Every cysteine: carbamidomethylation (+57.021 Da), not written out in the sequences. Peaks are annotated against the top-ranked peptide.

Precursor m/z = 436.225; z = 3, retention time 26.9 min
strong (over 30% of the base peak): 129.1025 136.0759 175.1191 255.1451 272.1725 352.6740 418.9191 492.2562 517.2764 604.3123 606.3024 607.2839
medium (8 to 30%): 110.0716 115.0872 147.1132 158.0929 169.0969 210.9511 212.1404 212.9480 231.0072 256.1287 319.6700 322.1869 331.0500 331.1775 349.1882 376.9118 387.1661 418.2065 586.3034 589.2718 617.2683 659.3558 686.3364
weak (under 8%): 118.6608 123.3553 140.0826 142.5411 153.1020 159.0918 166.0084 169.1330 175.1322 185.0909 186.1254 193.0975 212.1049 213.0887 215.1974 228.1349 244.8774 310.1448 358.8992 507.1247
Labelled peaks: 492.26 -> y4, 272.17 -> y2, 517.28 -> b5, 175.12 -> y1, 606.30 -> y5, 136.08 -> imm. Y, 604.31 -> b6, 255.15 -> y2-17, 349.19 -> b3, 589.27 -> y5-17, 331.18 -> b3-18, 686.34 -> y6-17, 586.30 -> b6-18, 418.21 -> y3-17, 256.13 -> internal-PAS, 169.10 -> b2-17, 158.09 -> y1-17, 186.13 -> b2, 212.10 -> internal-PN, 185.09 -> internal-SP
Ranking:
* KGYPASPNGYPR, probability 99%
Mods: none; Bonds covered: 8 of 11; Protein's organism: Homo sapiens

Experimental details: Species of origin: Homo sapiens. Proteins were digested with trypsin. Tandem mass spectra were obtained by HCD.